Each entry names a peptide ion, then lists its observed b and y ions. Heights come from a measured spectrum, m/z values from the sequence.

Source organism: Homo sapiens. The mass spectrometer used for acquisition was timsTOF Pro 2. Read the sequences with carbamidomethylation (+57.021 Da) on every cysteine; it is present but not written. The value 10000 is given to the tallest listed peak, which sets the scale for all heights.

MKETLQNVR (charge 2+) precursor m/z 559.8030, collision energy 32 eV
388.2303 = 8604 [y3]
516.2889 = 4883 [y4]
603.3171 = 6279 [b5]
730.4206 = 9536 [y6]
859.4632 = 5117 [y7]
987.5582 = 10000 [y8]

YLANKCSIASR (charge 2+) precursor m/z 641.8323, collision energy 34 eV
262.1510 = 3142 [y2]
277.1547 = 3086 [b2]
333.1881 = 629 [y3]
348.1918 = 2742 [b3]
446.2722 = 2172 [y4]
533.3042 = 3315 [y5]
590.3297 = 1943 [b5]
693.3348 = 10000 [y6]
750.3604 = 629 [b6]
821.4298 = 2114 [y7]
935.4727 = 3372 [y8]
1006.5098 = 2229 [y9]

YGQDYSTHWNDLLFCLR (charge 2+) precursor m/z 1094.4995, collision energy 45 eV
448.2337 = 2932 [y3]
627.2409 = 2666 [b5]
708.3862 = 10000 [y5]
821.4702 = 3467 [y6]
1138.4589 = 1333 [b9]
1236.6194 = 7866 [y9]
1367.5287 = 8535 [b11]
1373.6783 = 3867 [y10]
1593.6969 = 3201 [b13]

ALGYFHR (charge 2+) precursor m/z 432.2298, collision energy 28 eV
242.1499 = 3162 [b3]
312.1779 = 1111 [y2]
459.2463 = 6582 [y3]
622.3096 = 2905 [y4]
679.3311 = 10000 [y5]
792.4152 = 2905 [y6]

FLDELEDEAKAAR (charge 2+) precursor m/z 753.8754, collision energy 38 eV
246.1561 = 3467 [y2]
261.1598 = 8799 [b2]
317.1932 = 5732 [y3]
376.1867 = 10000 [b3]
505.2293 = 3333 [b4]
516.3253 = 6265 [y5]
618.3134 = 5469 [b5]
645.3679 = 1466 [y6]
760.3948 = 5068 [y7]
862.3829 = 7202 [b7]
889.4374 = 1733 [y8]
1002.5214 = 5332 [y9]
1131.5641 = 3999 [y10]
1246.5909 = 3733 [y11]
1261.5947 = 5864 [b11]
1359.6750 = 3333 [y12]

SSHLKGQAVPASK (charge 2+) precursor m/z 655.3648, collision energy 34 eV
234.1448 = 621 [y2]
305.1819 = 2361 [y3]
312.1302 = 10000 [b3]
402.2347 = 9380 [y4]
425.2143 = 5654 [b4]
553.3093 = 4968 [b5]
700.3988 = 1366 [y7]
738.3893 = 621 [b7]
809.4265 = 1242 [b8]
885.5153 = 3105 [y9]
908.4948 = 4038 [b9]
998.5993 = 3665 [y10]
1135.6582 = 1863 [y11]
1163.6167 = 621 [b12]

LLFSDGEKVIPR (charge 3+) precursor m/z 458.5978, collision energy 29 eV
272.1717 = 7534 [y2]
306.7132 = 6958 [y5(2+)]
385.2558 = 10000 [y3]
457.2587 = 6377 [y8(2+)]
484.3242 = 4639 [y4]
574.3090 = 9277 [y10(2+)]
612.4191 = 1449 [y5]
741.4617 = 3767 [y6]
798.4832 = 5361 [y7]
913.5101 = 5508 [y8]
1000.5422 = 6377 [y9]

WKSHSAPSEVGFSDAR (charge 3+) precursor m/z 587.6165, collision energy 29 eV
246.1561 = 2258 [y2]
298.1454 = 887 [y5(2+)]
315.1815 = 1936 [b2]
397.7008 = 3386 [b7(2+)]
441.2169 = 3386 [b8(2+)]
448.2150 = 5161 [y4]
505.7382 = 9917 [b9(2+)]
555.2723 = 4678 [b10(2+)]
583.7831 = 6289 [b11(2+)]
595.2834 = 4839 [y5]
626.3045 = 1936 [b5]
652.3049 = 10000 [y6]
657.3173 = 4678 [b12(2+)]
680.3180 = 4033 [y13(2+)]
697.3416 = 2339 [b6]
751.3734 = 3306 [y7]
881.4265 = 887 [b8]
1010.4690 = 3467 [b9]
1064.5007 = 3628 [y10]
1166.5588 = 5083 [b11]

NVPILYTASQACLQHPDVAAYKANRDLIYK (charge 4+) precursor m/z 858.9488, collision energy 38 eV
310.1761 = 2976 [y2]
311.1714 = 2380 [b3]
496.7798 = 2856 [y8(2+)]
536.3442 = 1666 [y4]
537.3395 = 2739 [b5]
560.8273 = 3928 [y9(2+)]
642.3589 = 2856 [y10(2+)]
651.3712 = 5596 [y5]
677.8775 = 5479 [y11(2+)]
713.3961 = 3096 [y12(2+)]
762.9303 = 5117 [y13(2+)]
868.9702 = 6069 [y15(2+)]
937.4996 = 2380 [y16(2+)]
992.5524 = 3215 [y8]
1001.5289 = 5952 [y17(2+)]
1004.5015 = 10000 [b18(2+)]
1138.0862 = 1310 [y19(2+)]
1173.6047 = 4404 [y20(2+)]
1237.6340 = 4761 [y21(2+)]
1281.1501 = 1190 [y22(2+)]
1316.6687 = 6431 [y23(2+)]
1367.1925 = 5596 [y24(2+)]
1448.7241 = 2500 [y25(2+)]
1449.2218 = 5356 [b26(2+)]
1505.2662 = 2739 [y26(2+)]
1505.7638 = 1428 [b27(2+)]
1562.3059 = 1190 [b28(2+)]

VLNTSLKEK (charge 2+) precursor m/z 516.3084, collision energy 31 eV
276.1554 = 595 [y2]
327.2027 = 1310 [b3]
404.2504 = 5537 [y3]
517.3344 = 5415 [y4]
604.3665 = 2500 [y5]
705.4141 = 5537 [y6]
819.4570 = 10000 [y7]
885.5040 = 1370 [b8]
932.5411 = 3154 [y8]

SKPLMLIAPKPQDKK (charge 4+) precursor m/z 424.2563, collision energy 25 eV
420.7505 = 4194 [y7(2+)]
426.2711 = 3225 [b4]
456.2691 = 10000 [y8(2+)]
557.3116 = 9033 [b5]
615.3461 = 1183 [y5]
743.4410 = 4517 [y6]
840.4938 = 2258 [y7]

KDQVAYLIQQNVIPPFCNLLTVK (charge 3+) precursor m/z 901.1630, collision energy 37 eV
347.2289 = 714 [y3]
353.1819 = 2739 [b6(2+)]
372.1878 = 2500 [b3]
460.3130 = 1310 [y4]
471.2562 = 1428 [b4]
530.2953 = 1548 [b9(2+)]
542.2933 = 2559 [b5]
546.2995 = 3035 [y9(2+)]
594.3246 = 595 [b10(2+)]
594.8259 = 6309 [y10(2+)]
651.3461 = 2024 [b11(2+)]
651.3679 = 2084 [y11(2+)]
687.4399 = 3452 [y6]
700.8802 = 4702 [b12(2+)]
700.9022 = 6367 [y12(2+)]
705.3566 = 5479 [b6]
757.4223 = 3154 [b13(2+)]
757.9236 = 2678 [y13(2+)]
818.4407 = 2976 [b7]
821.9529 = 595 [y14(2+)]
931.5247 = 1370 [b8]
942.5242 = 714 [y16(2+)]
1059.5834 = 1250 [b9]
1091.5918 = 833 [y9]
1187.6418 = 655 [b10]
1188.6445 = 10000 [y10]
1301.6848 = 595 [b11]
1301.7286 = 2440 [y11]
1400.7533 = 2142 [b12]
1400.7970 = 1904 [y12]
1513.8373 = 3035 [b13]
1514.8400 = 2678 [y13]